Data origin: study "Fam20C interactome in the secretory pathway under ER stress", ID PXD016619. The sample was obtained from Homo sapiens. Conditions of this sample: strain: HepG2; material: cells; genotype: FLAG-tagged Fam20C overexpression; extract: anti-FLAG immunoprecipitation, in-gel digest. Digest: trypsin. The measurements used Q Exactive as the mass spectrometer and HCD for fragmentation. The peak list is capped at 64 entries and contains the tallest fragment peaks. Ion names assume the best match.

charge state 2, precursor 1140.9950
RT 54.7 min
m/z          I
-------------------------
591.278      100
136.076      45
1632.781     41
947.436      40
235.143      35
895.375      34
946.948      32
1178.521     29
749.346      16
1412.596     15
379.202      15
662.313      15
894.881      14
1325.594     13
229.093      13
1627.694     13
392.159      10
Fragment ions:
- y3, 379.20
- y5, 591.28
- y6, 662.31
- y7, 749.35
- y11, 1178.52
- y12, 1325.59
- y13, 1412.60
- y15, 1627.69
- a2, 235.14
- int. NN, 229.09
- imm(Y), 136.08
Sequences that fit:
  YVNNYTNSFGGEWSAPDTMK: 90%
Modifications: none
Formula: C101H141N25O34S
Monoisotopic mass: 2279.9793 Da
Precursor mass error: -1.7 ppm
Share of listed intensity explained: 64%
Bond coverage: 8 of 19
From protein: Tripartite motif-containing protein 29 (TRIM29, Q14134)
Neutral mass: 2279.975 Da